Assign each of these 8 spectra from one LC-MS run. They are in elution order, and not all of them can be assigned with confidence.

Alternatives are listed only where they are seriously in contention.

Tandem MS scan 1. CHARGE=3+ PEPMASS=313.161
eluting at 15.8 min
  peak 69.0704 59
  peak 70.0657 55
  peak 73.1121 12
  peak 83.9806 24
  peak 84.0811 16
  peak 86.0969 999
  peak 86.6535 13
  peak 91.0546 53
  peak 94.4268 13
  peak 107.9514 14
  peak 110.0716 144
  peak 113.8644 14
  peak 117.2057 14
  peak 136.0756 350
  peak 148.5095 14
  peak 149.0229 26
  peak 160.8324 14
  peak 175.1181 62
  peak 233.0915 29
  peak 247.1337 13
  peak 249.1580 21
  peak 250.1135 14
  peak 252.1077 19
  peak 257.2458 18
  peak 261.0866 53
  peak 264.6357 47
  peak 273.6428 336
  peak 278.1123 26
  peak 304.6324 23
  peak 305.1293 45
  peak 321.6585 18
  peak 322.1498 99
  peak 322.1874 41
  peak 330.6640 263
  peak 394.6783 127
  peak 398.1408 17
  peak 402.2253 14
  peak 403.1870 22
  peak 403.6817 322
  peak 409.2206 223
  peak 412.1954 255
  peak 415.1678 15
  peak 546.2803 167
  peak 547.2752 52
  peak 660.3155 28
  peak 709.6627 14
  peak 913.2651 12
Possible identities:
* IYNHSFR selected as M+1 [0.99]
Matched intensity: 81% | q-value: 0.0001 | Residues the ladder does not order: none
Ion assignments: 86.0969 (imm(L/I)), 110.0716 (imm(H)), 136.0756 (imm(Y)), 175.1181 (y(1)), 249.1580 (a(2)), 252.1077 (int. NH), 264.6357 (b(4)++), 273.6428 (y(4)++), 278.1123 (int. YN), 321.6585 (y(5)-H2O++), 322.1498 (y(5)-NH3++), 322.1874 (y(2)), 330.6640 (y(5)++), 403.1870 (y(6)-H2O++), 403.6817 (y(6)-NH3++), 409.2206 (y(3)), 412.1954 (y(6)++), 546.2803 (y(4)), 660.3155 (y(5))

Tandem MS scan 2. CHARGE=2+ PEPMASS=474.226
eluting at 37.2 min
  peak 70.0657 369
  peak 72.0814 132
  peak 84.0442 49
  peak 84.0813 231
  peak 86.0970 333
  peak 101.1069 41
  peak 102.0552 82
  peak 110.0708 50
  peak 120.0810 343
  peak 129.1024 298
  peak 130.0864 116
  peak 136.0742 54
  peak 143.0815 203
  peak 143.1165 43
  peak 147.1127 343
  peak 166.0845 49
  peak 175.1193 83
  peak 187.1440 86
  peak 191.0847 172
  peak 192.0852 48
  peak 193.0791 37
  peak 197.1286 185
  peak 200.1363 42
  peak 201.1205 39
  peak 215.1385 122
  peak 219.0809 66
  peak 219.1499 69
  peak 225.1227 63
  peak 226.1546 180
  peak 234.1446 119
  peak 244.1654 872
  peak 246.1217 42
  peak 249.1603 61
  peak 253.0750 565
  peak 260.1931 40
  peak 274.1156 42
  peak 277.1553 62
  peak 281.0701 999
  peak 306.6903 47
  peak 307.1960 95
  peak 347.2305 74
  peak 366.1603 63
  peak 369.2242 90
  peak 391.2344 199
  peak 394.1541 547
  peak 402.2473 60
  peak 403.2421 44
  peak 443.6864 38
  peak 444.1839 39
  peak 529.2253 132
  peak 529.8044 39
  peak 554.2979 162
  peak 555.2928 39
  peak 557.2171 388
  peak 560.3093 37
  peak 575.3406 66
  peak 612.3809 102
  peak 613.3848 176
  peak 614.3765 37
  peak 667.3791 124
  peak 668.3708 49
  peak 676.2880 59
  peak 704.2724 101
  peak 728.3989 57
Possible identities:
* C(+39.99)HLYFPK [0.75]
* something else [0.25]
Ion assignments: 70.0657 (imm(P)), 84.0813 (imm(K-NH3)), 86.0970 (imm(L/I)), 101.1069 (imm(K)), 110.0708 (imm(H)), 120.0810 (imm(F)), 129.1024 (y(1)-H2O), 130.0864 (y(1)-NH3), 136.0742 (imm(Y)), 147.1127 (y(1)), 226.1546 (y(2)-H2O), 244.1654 (y(2)), 249.1603 (int. LY-CO), 253.0750 (a(2)), 277.1553 (int. LY), 281.0701 (b(2)), 366.1603 (a(3)), 391.2344 (y(3)), 394.1541 (b(3)), 529.2253 (a(4)), 554.2979 (y(4)), 557.2171 (b(4)), 667.3791 (y(5))

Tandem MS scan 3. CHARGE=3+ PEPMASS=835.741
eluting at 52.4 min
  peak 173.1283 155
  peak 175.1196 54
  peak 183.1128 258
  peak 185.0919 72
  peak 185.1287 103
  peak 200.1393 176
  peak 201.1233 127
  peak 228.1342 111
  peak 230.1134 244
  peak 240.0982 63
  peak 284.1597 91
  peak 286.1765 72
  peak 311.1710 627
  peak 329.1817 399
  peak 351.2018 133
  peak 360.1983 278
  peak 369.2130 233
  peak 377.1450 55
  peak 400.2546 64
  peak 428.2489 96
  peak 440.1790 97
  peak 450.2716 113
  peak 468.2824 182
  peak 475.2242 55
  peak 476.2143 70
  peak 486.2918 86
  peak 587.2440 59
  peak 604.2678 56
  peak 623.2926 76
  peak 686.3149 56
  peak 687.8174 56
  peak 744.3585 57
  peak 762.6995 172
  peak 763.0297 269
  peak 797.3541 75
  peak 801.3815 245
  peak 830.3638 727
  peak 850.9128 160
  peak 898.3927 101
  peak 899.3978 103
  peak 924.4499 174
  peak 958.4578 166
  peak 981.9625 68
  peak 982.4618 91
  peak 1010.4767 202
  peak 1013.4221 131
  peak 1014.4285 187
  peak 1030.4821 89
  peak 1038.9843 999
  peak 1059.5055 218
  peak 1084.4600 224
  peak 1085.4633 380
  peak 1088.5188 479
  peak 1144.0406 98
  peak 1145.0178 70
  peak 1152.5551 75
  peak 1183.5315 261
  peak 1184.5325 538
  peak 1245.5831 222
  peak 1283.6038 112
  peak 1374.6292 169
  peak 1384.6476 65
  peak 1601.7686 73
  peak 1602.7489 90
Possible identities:
* VTQVGGDFVNLEWTKPEEDGGAR selected as M+1 [0.99]
Matched intensity: 63% | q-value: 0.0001 | Protein's organism: Psylliodes chrysocephalus | Residues the ladder does not order: V1-T2, P16-E17, G20-A22
Ion assignments: 173.1283 (a(2)), 175.1196 (y(1)), 183.1128 (b(2)-H2O), 200.1393 (int. QV-CO), 201.1233 (b(2)), 228.1342 (int. QV), 230.1134 (int. TQ), 311.1710 (b(3)-H2O), 329.1817 (b(3)), 360.1983 (y(4)), 377.1450 (int. GGDF), 400.2546 (a(4)), 428.2489 (b(4)), 475.2242 (y(5)), 476.2143 (int. DFVN), 587.2440 (y(6)-NH3), 604.2678 (y(6)), 623.2926 (y(11)++), 687.8174 (y(12)++), 744.3585 (y(13)++), 801.3815 (y(14)++), 830.3638 (y(8)), 850.9128 (y(15)++), 924.4499 (y(16)++), 958.4578 (y(9)), 981.9625 (y(17)++), 982.4618 (y(17)++ M+1), 1010.4767 (y(18)++), 1038.9843 (y(19)++), 1059.5055 (y(10)), 1088.5188 (y(20)++), 1144.0406 (y(21)-NH3++), 1152.5551 (y(21)++), 1245.5831 (y(11)), 1374.6292 (y(12)), 1601.7686 (y(14))

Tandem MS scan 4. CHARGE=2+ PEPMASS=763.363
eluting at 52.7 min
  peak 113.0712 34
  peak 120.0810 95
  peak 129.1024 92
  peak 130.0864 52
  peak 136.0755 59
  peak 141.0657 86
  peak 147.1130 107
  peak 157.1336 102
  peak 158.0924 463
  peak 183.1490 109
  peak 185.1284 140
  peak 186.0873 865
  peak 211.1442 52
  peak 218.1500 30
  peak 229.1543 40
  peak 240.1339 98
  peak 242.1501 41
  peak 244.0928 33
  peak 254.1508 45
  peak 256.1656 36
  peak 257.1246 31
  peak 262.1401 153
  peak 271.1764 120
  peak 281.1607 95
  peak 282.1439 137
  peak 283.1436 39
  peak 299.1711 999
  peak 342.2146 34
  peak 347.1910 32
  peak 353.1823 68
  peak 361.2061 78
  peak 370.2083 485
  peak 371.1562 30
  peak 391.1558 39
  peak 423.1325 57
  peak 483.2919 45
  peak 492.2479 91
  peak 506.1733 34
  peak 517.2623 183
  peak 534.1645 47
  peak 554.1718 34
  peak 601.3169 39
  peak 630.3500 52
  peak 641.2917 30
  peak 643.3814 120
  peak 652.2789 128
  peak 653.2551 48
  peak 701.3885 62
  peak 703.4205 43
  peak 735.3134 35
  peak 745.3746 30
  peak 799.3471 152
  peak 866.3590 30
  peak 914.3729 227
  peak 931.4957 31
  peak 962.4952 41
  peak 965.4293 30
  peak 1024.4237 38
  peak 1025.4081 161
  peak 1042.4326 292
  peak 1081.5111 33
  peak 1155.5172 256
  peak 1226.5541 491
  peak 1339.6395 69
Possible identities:
* NAIAIQDFC(+57.02)MVDK selected as M+1 [0.99]
Matched intensity: 80% | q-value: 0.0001 | Protein's organism: Psylliodes chrysocephalus | Residues the ladder does not order: N1-A2
Ion assignments: 120.0810 (imm(F)), 129.1024 (y(1)-H2O), 130.0864 (y(1)-NH3), 147.1130 (y(1)), 157.1336 (int. AI-CO), 158.0924 (a(2)), 185.1284 (int. AI), 186.0873 (b(2)), 242.1501 (int. IQ), 244.0928 (int. QD), 256.1656 (int. AIA), 262.1401 (y(2)), 271.1764 (a(3)), 281.1607 (b(3)-H2O), 282.1439 (b(3)-NH3), 299.1711 (b(3)), 342.2146 (a(4)), 353.1823 (b(4)-NH3), 361.2061 (y(3)), 370.2083 (b(4)), 423.1325 (int. DFC(+57.02)), 483.2919 (b(5)), 492.2479 (y(4)), 506.1733 (int. C(+57.02)MVD), 554.1718 (int. DFC(+57.02)M), 652.2789 (y(5)), 799.3471 (y(6)), 914.3729 (y(7)), 1024.4237 (y(8)-H2O), 1025.4081 (y(8)-NH3), 1042.4326 (y(8)), 1155.5172 (y(9)), 1226.5541 (y(10)), 1339.6395 (y(11))

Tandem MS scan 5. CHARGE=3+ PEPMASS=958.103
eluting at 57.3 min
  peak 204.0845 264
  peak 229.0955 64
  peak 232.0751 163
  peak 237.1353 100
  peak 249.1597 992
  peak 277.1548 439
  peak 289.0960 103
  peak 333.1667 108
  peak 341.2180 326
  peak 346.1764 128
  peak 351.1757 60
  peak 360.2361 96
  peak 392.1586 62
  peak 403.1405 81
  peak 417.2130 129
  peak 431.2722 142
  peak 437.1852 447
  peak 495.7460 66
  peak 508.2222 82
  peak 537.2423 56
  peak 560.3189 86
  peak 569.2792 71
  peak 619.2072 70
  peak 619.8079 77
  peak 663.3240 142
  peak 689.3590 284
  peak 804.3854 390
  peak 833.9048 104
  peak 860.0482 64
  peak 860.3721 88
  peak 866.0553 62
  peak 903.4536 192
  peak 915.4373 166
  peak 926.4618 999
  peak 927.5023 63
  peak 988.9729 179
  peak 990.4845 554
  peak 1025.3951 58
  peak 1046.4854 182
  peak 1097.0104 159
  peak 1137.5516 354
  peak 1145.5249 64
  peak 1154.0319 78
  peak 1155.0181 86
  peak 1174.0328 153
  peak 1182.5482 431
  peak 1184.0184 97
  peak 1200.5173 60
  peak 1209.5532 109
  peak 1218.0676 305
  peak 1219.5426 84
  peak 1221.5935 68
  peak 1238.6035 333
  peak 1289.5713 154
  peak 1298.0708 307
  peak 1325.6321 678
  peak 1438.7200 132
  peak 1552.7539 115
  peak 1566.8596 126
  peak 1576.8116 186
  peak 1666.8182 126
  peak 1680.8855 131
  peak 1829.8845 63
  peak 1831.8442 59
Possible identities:
* YLC(+57.02)AGNTDFYNNLSTFSVDEEAGKR selected as M+1 [0.99]
Matched intensity: 72% | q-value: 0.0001 | Protein's organism: Psylliodes chrysocephalus | Residues the ladder does not order: Y1-L2, G23-R25
Ion assignments: 229.0955 (int. NN), 232.0751 (int. C(+57.02)A), 249.1597 (a(2)), 277.1548 (b(2)), 289.0960 (int. C(+57.02)AG), 360.2361 (y(3)), 392.1586 (int. YNN), 403.1405 (int. C(+57.02)AGN), 431.2722 (y(4)), 437.1852 (b(3)), 495.7460 (y(9)++), 508.2222 (b(4)), 560.3189 (y(5)), 569.2792 (y(10)++), 619.8079 (y(11)++), 663.3240 (y(12)++), 689.3590 (y(6)), 804.3854 (y(7)), 833.9048 (y(15)++), 903.4536 (y(8)), 915.4373 (y(16)++), 988.9729 (y(17)++), 990.4845 (y(9)), 1025.3951 (b(9)-NH3), 1046.4854 (y(18)++), 1097.0104 (y(19)++), 1137.5516 (y(10)), 1145.5249 (y(20)-NH3++), 1154.0319 (y(20)++), 1174.0328 (y(21)-NH3++), 1182.5482 (y(21)++), 1209.5532 (y(22)-NH3++), 1218.0676 (y(22)++), 1238.6035 (y(11)), 1289.5713 (y(23)-NH3++), 1298.0708 (y(23)++), 1325.6321 (y(12)), 1438.7200 (y(13)), 1552.7539 (y(14)), 1666.8182 (y(15))

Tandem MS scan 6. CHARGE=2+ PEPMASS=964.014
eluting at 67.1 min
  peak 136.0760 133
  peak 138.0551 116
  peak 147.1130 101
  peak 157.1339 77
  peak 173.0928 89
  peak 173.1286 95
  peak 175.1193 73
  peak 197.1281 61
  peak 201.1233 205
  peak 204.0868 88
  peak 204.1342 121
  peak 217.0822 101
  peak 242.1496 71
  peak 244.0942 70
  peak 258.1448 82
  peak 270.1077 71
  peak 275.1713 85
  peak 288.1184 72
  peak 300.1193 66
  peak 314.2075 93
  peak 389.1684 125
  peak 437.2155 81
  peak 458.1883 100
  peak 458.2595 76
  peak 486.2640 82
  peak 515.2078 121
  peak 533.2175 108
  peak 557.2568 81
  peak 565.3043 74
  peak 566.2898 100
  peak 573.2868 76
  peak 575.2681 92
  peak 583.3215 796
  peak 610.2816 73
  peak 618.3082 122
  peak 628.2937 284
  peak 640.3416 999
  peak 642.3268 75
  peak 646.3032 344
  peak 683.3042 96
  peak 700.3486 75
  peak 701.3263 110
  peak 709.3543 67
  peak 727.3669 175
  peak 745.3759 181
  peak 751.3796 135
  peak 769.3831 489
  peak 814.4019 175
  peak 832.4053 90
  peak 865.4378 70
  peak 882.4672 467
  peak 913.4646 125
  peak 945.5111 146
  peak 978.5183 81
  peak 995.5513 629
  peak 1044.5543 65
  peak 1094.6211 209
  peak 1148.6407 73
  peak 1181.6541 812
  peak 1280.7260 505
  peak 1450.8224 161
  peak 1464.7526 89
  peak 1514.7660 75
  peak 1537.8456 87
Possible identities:
* ATDTSGLVSVLIEGPPNAGK selected as M+1 [0.99]
Matched intensity: 78% | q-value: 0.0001 | Protein's organism: Psylliodes chrysocephalus | Residues the ladder does not order: A1-T2, P16-N17
Ion assignments: 147.1130 (y(1)), 173.0928 (b(2)), 204.1342 (y(2)), 217.0822 (int. TD), 258.1448 (y(3)-NH3), 270.1077 (b(3)-H2O), 275.1713 (y(3)), 288.1184 (b(3)), 389.1684 (b(4)), 437.2155 (int. PPNAG), 458.1883 (b(5)-H2O), 486.2640 (y(5)), 515.2078 (b(6)-H2O), 533.2175 (b(6)), 566.2898 (y(6)-NH3), 583.3215 (y(6)), 618.3082 (a(7)), 628.2937 (b(7)-H2O), 640.3416 (y(7)), 646.3032 (b(7)), 727.3669 (b(8)-H2O), 745.3759 (b(8)), 751.3796 (y(8)-H2O), 769.3831 (y(8)), 814.4019 (b(9)-H2O), 832.4053 (b(9)), 865.4378 (y(9)-NH3), 882.4672 (y(9)), 913.4646 (b(10)-H2O), 978.5183 (y(10)-NH3), 995.5513 (y(10)), 1044.5543 (b(11)), 1094.6211 (y(11)), 1181.6541 (y(12)), 1280.7260 (y(13)), 1450.8224 (y(15)), 1537.8456 (y(16))

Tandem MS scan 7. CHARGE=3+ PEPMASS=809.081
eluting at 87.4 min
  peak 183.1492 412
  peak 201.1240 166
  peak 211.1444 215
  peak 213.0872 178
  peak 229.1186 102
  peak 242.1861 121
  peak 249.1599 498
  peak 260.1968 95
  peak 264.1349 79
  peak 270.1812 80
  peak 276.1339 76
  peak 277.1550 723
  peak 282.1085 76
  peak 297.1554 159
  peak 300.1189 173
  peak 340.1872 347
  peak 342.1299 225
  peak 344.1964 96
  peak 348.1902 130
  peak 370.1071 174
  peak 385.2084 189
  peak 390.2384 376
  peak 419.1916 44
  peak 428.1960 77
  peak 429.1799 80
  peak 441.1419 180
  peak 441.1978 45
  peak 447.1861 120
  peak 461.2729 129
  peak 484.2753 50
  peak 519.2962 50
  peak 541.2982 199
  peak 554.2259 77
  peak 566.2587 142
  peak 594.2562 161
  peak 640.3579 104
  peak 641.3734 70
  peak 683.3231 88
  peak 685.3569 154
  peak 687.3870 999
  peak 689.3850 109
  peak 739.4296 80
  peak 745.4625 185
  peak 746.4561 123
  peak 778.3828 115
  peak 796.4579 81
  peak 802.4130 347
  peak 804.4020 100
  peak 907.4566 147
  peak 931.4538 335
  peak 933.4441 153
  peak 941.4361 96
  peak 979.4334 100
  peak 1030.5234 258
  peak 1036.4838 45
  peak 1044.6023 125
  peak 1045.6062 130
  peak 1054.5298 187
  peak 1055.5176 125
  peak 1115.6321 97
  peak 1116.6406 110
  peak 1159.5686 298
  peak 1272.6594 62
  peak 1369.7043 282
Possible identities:
* LYLAPDSFFPIEVEDPAQMLK selected as M+2 [0.99]
Matched intensity: 70% | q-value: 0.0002 | Protein's organism: Psylliodes chrysocephalus | Residues the ladder does not order: L1-Y2, P5-F8, P16-A17, Q18-M19, L20-K21
Ion assignments: 183.1492 (int. PI-CO), 201.1240 (int. EV-CO), 211.1444 (int. PI), 213.0872 (int. PD), 229.1186 (int. EV), 242.1861 (y(2)-H2O), 249.1599 (a(2)), 260.1968 (y(2)), 277.1550 (b(2)), 282.1085 (int. PDS-H2O), 297.1554 (int. PAQ), 300.1189 (int. PDS), 340.1872 (int. PIE), 342.1299 (int. EDP), 344.1964 (y(6)++), 348.1902 (int. YLA), 390.2384 (b(3)), 428.1960 (int. PAQM), 441.1978 (int. VEDP), 447.1861 (int. PDSF), 461.2729 (b(4)), 519.2962 (y(4)), 594.2562 (int. PDSFF), 683.3231 (int. PIEVED), 685.3569 (y(12)++), 687.3870 (y(6)), 802.4130 (y(7)), 907.4566 (b(8)), 931.4538 (y(8)), 1030.5234 (y(9)), 1054.5298 (b(9)), 1159.5686 (y(10)), 1272.6594 (y(11)), 1369.7043 (y(12))

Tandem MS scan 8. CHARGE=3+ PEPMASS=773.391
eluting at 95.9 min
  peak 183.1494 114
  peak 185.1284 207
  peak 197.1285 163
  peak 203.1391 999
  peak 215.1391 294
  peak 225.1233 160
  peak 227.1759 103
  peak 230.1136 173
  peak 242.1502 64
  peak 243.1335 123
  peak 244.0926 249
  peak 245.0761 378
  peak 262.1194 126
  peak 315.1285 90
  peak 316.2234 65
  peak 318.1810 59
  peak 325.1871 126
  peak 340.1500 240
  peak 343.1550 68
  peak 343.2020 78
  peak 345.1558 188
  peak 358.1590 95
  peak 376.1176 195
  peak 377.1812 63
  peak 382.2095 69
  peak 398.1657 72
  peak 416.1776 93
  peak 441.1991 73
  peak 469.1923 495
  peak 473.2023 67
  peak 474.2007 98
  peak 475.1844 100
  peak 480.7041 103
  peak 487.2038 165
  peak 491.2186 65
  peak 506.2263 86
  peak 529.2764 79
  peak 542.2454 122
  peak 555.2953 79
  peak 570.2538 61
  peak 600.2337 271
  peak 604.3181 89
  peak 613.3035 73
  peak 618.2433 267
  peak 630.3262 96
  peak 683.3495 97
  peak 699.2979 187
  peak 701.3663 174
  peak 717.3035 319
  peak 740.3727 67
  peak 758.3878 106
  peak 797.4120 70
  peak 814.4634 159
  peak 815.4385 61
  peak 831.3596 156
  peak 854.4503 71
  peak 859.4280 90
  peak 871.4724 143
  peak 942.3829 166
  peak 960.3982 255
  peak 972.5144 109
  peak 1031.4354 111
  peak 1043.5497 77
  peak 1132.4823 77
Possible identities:
* ELDEMVNEATGPINFTQLLAL [0.99]
Matched intensity: 67% | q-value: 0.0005 | Protein's organism: Psylliodes chrysocephalus | Residues the ladder does not order: E1-L2, V6-N7, G11-L18, A20-L21
Ion assignments: 185.1284 (y(2)-H2O), 203.1391 (y(2)), 215.1391 (a(2)), 225.1233 (b(2)-H2O), 227.1759 (int. LL), 230.1136 (int. TQ), 242.1502 (int. QL), 243.1335 (b(2)), 244.0926 (int. NE), 245.0761 (int. DE), 262.1194 (int. NF), 315.1285 (int. NEA), 316.2234 (y(3)), 325.1871 (int. PIN), 340.1500 (b(3)-H2O), 358.1590 (b(3)), 376.1176 (int. DEM), 377.1812 (int. FTQ), 382.2095 (int. GPIN), 416.1776 (int. NEAT), 469.1923 (b(4)-H2O), 474.2007 (int. EMVN), 475.1844 (int. DEMV), 487.2038 (b(4)), 600.2337 (b(5)-H2O), 618.2433 (b(5)), 699.2979 (b(6)-H2O), 701.3663 (int. PINFTQ), 831.3596 (b(7)), 942.3829 (b(8)-H2O), 960.3982 (b(8)), 1031.4354 (b(9)), 1132.4823 (b(10))

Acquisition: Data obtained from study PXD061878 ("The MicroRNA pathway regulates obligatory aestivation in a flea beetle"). The sample is from Psylliodes chrysocephalus. Proteolytic enzyme: trypsin. Spectra were recorded on Q Exactive using HCD fragmentation.